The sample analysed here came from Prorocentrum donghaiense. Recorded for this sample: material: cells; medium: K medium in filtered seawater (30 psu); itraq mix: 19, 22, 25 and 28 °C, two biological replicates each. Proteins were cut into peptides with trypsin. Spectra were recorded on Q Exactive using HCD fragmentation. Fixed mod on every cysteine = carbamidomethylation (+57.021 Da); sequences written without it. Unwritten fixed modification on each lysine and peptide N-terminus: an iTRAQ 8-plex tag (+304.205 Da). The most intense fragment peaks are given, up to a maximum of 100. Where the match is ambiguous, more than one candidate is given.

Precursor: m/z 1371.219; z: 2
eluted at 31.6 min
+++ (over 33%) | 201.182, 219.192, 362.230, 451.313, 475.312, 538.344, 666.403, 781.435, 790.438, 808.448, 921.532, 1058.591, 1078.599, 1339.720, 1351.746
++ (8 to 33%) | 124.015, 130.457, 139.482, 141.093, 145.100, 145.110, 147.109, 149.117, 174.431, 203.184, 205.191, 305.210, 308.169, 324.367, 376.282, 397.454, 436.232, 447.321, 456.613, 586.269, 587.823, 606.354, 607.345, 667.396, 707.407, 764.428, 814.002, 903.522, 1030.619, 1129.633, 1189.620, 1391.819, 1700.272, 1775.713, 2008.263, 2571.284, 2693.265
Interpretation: GLMTTIHAM(+15.99)TASQPTVDGASK (0.99)
Mods: oxidation on M9
Formula: C102[13C]14H197N31[15N]2O38S2
Calculated mass: 2740.4349 Da
Share of listed intensity explained: 57%
Peaks accounted for: 666.40 -> y4, 1078.60 -> y8, 808.45 -> b5, 921.53 -> b6, 451.31 -> y1, 1058.59 -> b7, 538.34 -> y2, 790.44 -> b5-H2O, 475.31 -> b2, 362.23 -> b1, 781.44 -> y5, 606.35 -> b3, 903.52 -> b6-H2O, 1129.63 -> b8, 707.41 -> b4, 447.32 -> a2, 1189.62 -> y9-NH3, 305.21 -> cleaved tag